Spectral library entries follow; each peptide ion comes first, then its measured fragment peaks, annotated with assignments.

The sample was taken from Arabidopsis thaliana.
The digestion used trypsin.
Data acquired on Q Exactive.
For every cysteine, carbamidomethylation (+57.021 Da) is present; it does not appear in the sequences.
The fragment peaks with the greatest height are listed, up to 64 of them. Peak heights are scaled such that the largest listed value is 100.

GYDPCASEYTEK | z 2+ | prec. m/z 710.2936
m/z 129.103 intensité 34 (y1-H2O)
m/z 130.087 intensité 8 (y1-NH3)
m/z 136.076 intensité 25 (Y immonium)
m/z 147.114 intensité 13 (y1)
m/z 159.113 intensité 7
m/z 173.129 intensité 10
m/z 175.120 intensité 29
m/z 185.092 intensité 7
m/z 187.108 intensité 6
m/z 193.098 intensité 51 (a2)
m/z 197.130 intensité 15
m/z 201.124 intensité 75
m/z 215.140 intensité 14
m/z 216.098 intensité 6
m/z 221.093 intensité 23 (b2)
m/z 226.083 intensité 10
m/z 228.172 intensité 5
m/z 229.119 intensité 75
m/z 230.096 intensité 9
m/z 244.094 intensité 14
m/z 258.092 intensité 14
m/z 258.145 intensité 7 (y2-H2O)
m/z 296.197 intensité 7
m/z 308.107 intensité 7
m/z 315.167 intensité 5
m/z 336.121 intensité 10 (b3)
m/z 342.204 intensité 21
m/z 343.161 intensité 7
m/z 377.203 intensité 7 (y3)
m/z 425.242 intensité 35
m/z 438.714 intensité 20
m/z 443.252 intensité 20
m/z 488.244 intensité 9
m/z 504.256 intensité 11
m/z 523.164 intensité 14
m/z 538.771 intensité 22
m/z 540.267 intensité 6 (y4)
m/z 542.737 intensité 40 (y9²⁺)
m/z 549.251 intensité 7
m/z 595.315 intensité 24
m/z 622.230 intensité 10
m/z 633.299 intensité 42
m/z 651.858 intensité 6
m/z 693.304 intensité 7
m/z 745.375 intensité 37
m/z 748.326 intensité 69
m/z 756.347 intensité 21 (y6)
m/z 827.382 intensité 28 (y7)
m/z 855.426 intensité 7
m/z 856.410 intensité 15
m/z 857.403 intensité 7
m/z 859.399 intensité 7
m/z 873.430 intensité 7
m/z 876.422 intensité 100
m/z 947.472 intensité 7
m/z 972.494 intensité 6
m/z 975.491 intensité 48
m/z 977.483 intensité 7
m/z 987.414 intensité 28 (y8)
m/z 1059.534 intensité 24
m/z 1076.538 intensité 80
m/z 1084.467 intensité 36 (y9)
m/z 1086.461 intensité 6
m/z 1189.624 intensité 16
Probability correct: 99%

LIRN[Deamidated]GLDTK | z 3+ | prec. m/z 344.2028
m/z 120.082 intensité 12
m/z 125.108 intensité 10
m/z 129.092 intensité 3
m/z 129.103 intensité 75 (y1-H2O)
m/z 130.087 intensité 26 (y1-NH3)
m/z 136.077 intensité 9
m/z 142.123 intensité 18
m/z 143.118 intensité 21
m/z 147.113 intensité 40 (y1)
m/z 152.108 intensité 13
m/z 158.093 intensité 8
m/z 169.135 intensité 4
m/z 171.113 intensité 9
m/z 175.120 intensité 29
m/z 185.167 intensité 15
m/z 186.125 intensité 4
m/z 187.145 intensité 29
m/z 197.129 intensité 7
m/z 199.181 intensité 18 (a2)
m/z 204.135 intensité 3
m/z 213.088 intensité 4
m/z 213.124 intensité 3
m/z 213.161 intensité 4
m/z 215.140 intensité 10
m/z 227.175 intensité 3 (b2)
m/z 229.130 intensité 3
m/z 230.151 intensité 19 (y2-H2O)
m/z 248.162 intensité 84 (y2)
m/z 249.656 intensité 4 (b4²⁺)
m/z 251.103 intensité 3
m/z 253.168 intensité 18
m/z 254.150 intensité 4
m/z 270.193 intensité 13
m/z 272.135 intensité 20
m/z 283.141 intensité 3
m/z 286.151 intensité 11
m/z 288.205 intensité 14
m/z 300.130 intensité 3
m/z 303.180 intensité 17
m/z 313.237 intensité 3
m/z 320.711 intensité 8
m/z 363.191 intensité 14 (y3)
m/z 385.221 intensité 43 (int IRN[Deamidated])
m/z 402.717 intensité 7 (y7²⁺)
m/z 416.264 intensité 8
m/z 442.244 intensité 3 (int IRN[Deamidated]G)
m/z 450.251 intensité 4 (y8-H2O²⁺)
m/z 457.254 intensité 29
m/z 459.260 intensité 22 (y8²⁺)
m/z 473.285 intensité 100
m/z 473.363 intensité 3
m/z 476.284 intensité 28
m/z 514.300 intensité 9
m/z 515.294 intensité 3
m/z 518.285 intensité 7
m/z 527.331 intensité 8 (a5)
m/z 533.297 intensité 16 (y5)
m/z 555.328 intensité 21 (b5)
m/z 557.266 intensité 26
m/z 574.334 intensité 63
m/z 584.315 intensité 8
m/z 642.384 intensité 4
m/z 670.355 intensité 58
m/z 771.399 intensité 3
Probability correct: 99%

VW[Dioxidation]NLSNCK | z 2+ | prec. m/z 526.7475
m/z 120.082 intensité 68
m/z 127.088 intensité 20
m/z 129.103 intensité 100 (y1-H2O)
m/z 130.087 intensité 42 (y1-NH3)
m/z 133.044 intensité 12 (C(cam) immonium)
m/z 136.077 intensité 48
m/z 141.103 intensité 11
m/z 143.119 intensité 30
m/z 146.061 intensité 34
m/z 147.114 intensité 50 (y1)
m/z 157.134 intensité 29
m/z 159.114 intensité 15
m/z 171.114 intensité 14
m/z 174.056 intensité 94
m/z 175.120 intensité 54
m/z 185.130 intensité 22
m/z 185.166 intensité 47
m/z 200.141 intensité 13
m/z 201.124 intensité 15
m/z 204.135 intensité 16
m/z 213.161 intensité 13
m/z 228.135 intensité 12
m/z 230.115 intensité 11
m/z 240.135 intensité 12
m/z 301.189 intensité 14
m/z 307.145 intensité 59 (y2)
m/z 318.146 intensité 39 (b2)
m/z 333.121 intensité 20
m/z 335.177 intensité 17
m/z 373.221 intensité 11
m/z 404.162 intensité 16 (y3-NH3)
m/z 417.245 intensité 12
m/z 421.189 intensité 37 (y3)
m/z 426.232 intensité 15
m/z 426.725 intensité 25
m/z 429.220 intensité 13
m/z 432.189 intensité 20 (b3)
m/z 444.234 intensité 13
m/z 472.238 intensité 29
m/z 491.194 intensité 17 (y4-NH3)
m/z 508.221 intensité 93 (y4)
m/z 510.218 intensité 25
m/z 518.273 intensité 15
m/z 546.291 intensité 46
m/z 571.302 intensité 13
m/z 603.323 intensité 15
m/z 621.308 intensité 45 (y5)
m/z 639.269 intensité 13
m/z 661.314 intensité 19
m/z 674.368 intensité 14
m/z 718.320 intensité 26 (y6-NH3)
m/z 735.349 intensité 97 (y6)
m/z 741.411 intensité 39
m/z 750.402 intensité 16
m/z 774.408 intensité 29
m/z 784.387 intensité 45
m/z 791.448 intensité 13
m/z 838.404 intensité 15
m/z 851.453 intensité 11
m/z 852.442 intensité 19
m/z 936.390 intensité 24 (y7-NH3)
m/z 937.411 intensité 13
m/z 940.503 intensité 27
m/z 953.419 intensité 49 (y7)
Probability correct: 90%

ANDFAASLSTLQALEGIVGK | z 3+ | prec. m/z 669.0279
m/z 120.082 intensité 29 (F immonium)
m/z 129.103 intensité 22 (y1-H2O)
m/z 141.066 intensité 19
m/z 147.113 intensité 19 (y1)
m/z 169.062 intensité 18 (b2-NH3)
m/z 173.129 intensité 14
m/z 185.129 intensité 9 (int AL)
m/z 186.089 intensité 40 (b2)
m/z 186.124 intensité 13 (y2-H2O)
m/z 187.144 intensité 14
m/z 204.135 intensité 81 (y2)
m/z 212.104 intensité 13 (int AAS-H2O)
m/z 219.113 intensité 10 (int FA)
m/z 230.078 intensité 16 (int ND)
m/z 230.113 intensité 10 (int AAS)
m/z 235.108 intensité 11 (int DF-CO)
m/z 242.151 intensité 14 (int LQ)
m/z 254.151 intensité 10
m/z 263.105 intensité 15 (int DF)
m/z 284.089 intensité 12 (b3-NH3)
m/z 284.160 intensité 11
m/z 300.157 intensité 23 (int LEG)
m/z 301.116 intensité 63 (b3)
m/z 303.204 intensité 75 (y3)
m/z 334.141 intensité 20 (int DFA)
m/z 359.030 intensité 29
m/z 361.028 intensité 14
m/z 371.192 intensité 20 (int ALEG)
m/z 403.162 intensité 27
m/z 416.287 intensité 12 (y4)
m/z 420.188 intensité 12 (a4)
m/z 431.156 intensité 19 (b4-NH3)
m/z 448.181 intensité 15 (b4)
m/z 448.763 intensité 16 (y9-H2O²⁺)
m/z 456.282 intensité 11 (y5-NH3)
m/z 473.310 intensité 69 (y5)
m/z 474.200 intensité 17
m/z 482.227 intensité 12
m/z 484.281 intensité 17
m/z 502.196 intensité 16 (b5-NH3)
m/z 519.223 intensité 19 (b5)
m/z 545.235 intensité 10
m/z 573.230 intensité 12 (b6-NH3)
m/z 584.345 intensité 17 (y6-H2O)
m/z 587.282 intensité 9
m/z 588.243 intensité 9
m/z 590.258 intensité 15 (b6)
m/z 595.312 intensité 9
m/z 602.354 intensité 56 (y6)
m/z 659.275 intensité 13 (b7-H2O)
m/z 677.294 intensité 13 (b7)
m/z 701.331 intensité 12
m/z 715.436 intensité 62 (y7)
m/z 772.376 intensité 10 (b8-H2O)
m/z 773.357 intensité 9 (b8-NH3)
m/z 786.477 intensité 100 (y8)
m/z 790.373 intensité 10 (b8)
m/z 896.517 intensité 12 (y9-H2O)
m/z 897.510 intensité 40 (y9-NH3)
m/z 914.535 intensité 62 (y9)
m/z 942.430 intensité 10
m/z 1027.619 intensité 16 (y10)
m/z 1128.664 intensité 10 (y11)
m/z 1215.708 intensité 15 (y12)
Probability correct: 99%